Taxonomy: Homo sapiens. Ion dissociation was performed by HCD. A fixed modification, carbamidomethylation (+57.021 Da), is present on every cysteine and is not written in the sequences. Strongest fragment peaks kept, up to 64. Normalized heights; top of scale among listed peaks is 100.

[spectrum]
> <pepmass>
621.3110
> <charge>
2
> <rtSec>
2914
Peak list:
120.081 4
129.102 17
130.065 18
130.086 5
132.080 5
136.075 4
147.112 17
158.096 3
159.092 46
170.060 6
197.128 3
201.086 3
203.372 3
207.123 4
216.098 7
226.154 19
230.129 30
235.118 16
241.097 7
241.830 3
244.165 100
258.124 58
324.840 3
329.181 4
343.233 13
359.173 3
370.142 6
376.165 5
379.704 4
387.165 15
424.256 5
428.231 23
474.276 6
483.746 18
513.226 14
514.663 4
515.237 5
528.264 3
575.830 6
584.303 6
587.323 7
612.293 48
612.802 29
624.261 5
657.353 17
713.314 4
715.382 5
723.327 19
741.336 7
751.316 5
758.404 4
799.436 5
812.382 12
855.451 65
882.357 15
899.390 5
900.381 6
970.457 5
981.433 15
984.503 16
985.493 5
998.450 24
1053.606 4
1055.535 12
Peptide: WAEPHFMVPK [99%]
Monoisotopic mass: 1240.6063 Da | Error: +0.9 ppm | Bond coverage: 8 of 9 | Protein: Natural cytotoxicity triggering receptor 1 (NCR1, O76036) | Taxon: Homo sapiens
Fragment matches: 120.081 imm F, 129.102 y1-H2O, 130.086 y1-NH3, 147.112 y1, 159.092 imm W, 197.128 internal VP, 201.086 internal AE, 207.123 internal PH-CO, 226.154 y2-H2O, 230.129 a2, 235.118 internal PH, 244.165 y2, 258.124 b2, 343.233 y3, 359.173 a3, 379.704 y6^2, 387.165 b3, 428.231 y7^2, 474.276 y4, 483.746 y8-H2O^2, 513.226 internal PHFM, 528.264 y9^2, 612.293 internal PHFMV, 612.802 prec-NH3^2, 758.404 y6, 855.451 y7, 899.390 b7, 970.457 a8, 984.503 y8, 998.450 b8, 1055.535 y9